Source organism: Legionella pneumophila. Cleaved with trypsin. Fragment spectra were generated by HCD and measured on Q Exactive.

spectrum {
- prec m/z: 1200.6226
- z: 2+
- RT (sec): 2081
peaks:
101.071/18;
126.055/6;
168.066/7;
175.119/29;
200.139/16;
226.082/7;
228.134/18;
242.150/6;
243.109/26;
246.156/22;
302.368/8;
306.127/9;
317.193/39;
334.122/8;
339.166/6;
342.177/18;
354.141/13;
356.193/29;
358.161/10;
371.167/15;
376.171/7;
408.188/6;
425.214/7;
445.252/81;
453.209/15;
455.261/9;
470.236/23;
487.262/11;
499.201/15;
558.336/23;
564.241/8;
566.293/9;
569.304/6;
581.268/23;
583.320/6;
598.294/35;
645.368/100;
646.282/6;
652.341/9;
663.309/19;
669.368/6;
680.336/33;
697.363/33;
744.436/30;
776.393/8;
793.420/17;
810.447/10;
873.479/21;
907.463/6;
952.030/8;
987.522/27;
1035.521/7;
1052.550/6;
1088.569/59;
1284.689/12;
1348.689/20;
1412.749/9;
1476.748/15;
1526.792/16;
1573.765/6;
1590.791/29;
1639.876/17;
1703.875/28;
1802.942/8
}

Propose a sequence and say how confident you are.
1. NLQNQVLNQM[+15.9949]ITNEVSIQAAR [99%]

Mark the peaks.
101.07 = imm Q; 175.12 = y_1; 200.14 = a_2; 228.13 = b_2; 242.15 = internal LQ; 243.11 = internal QN; 246.16 = y_2; 317.19 = y_3; 339.17 = b_3-NH3; 342.18 = internal NQV; 356.19 = b_3; 371.17 = internal QNQ; 445.25 = y_4; 453.21 = b_4-NH3; 455.26 = internal NQVL; 470.24 = b_4; 558.34 = y_5; 581.27 = b_5-NH3; 598.29 = b_5; 645.37 = y_6; 669.37 = a_6; 680.34 = b_6-NH3; 697.36 = b_6; 744.44 = y_7; 793.42 = b_7-NH3; 810.45 = b_7; 873.48 = y_8; 907.46 = b_8-NH3; 987.52 = y_9; 1035.52 = b_9-NH3; 1052.55 = b_9; 1088.57 = y_10; 1284.69 = y_12-CH4SO; 1348.69 = y_12; 1412.75 = y_13-CH4SO; 1476.75 = y_13; 1526.79 = y_14-CH4SO; 1573.77 = y_14-NH3; 1590.79 = y_14; 1639.88 = y_15-CH4SO; 1703.88 = y_15; 1802.94 = y_16

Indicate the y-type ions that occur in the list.
y1, y2, y3, y4, y5, y6, y7, y8, y9, y10, y12, y13, y14, y15 and y16.